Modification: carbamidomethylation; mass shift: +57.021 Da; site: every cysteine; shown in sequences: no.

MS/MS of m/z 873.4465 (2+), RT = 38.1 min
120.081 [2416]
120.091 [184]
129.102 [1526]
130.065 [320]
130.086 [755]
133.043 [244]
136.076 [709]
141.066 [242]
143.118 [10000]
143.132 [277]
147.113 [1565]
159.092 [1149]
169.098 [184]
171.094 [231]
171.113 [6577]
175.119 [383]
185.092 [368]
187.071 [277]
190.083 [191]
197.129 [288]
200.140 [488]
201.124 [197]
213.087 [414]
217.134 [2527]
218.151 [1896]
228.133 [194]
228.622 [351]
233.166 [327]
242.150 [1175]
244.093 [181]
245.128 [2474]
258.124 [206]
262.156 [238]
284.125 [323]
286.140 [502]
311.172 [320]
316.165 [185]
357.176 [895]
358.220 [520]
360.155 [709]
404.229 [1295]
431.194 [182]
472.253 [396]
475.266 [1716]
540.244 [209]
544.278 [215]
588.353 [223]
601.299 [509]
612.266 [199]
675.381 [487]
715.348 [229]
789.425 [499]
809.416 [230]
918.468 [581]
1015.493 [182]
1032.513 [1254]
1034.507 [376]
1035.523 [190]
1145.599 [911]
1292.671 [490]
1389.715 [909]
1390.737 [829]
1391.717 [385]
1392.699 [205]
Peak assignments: no ion series assigned
Interpretation: not identified

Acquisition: Digest: trypsin. The fragmentation method was HCD, and the measurements were made on Q Exactive HF.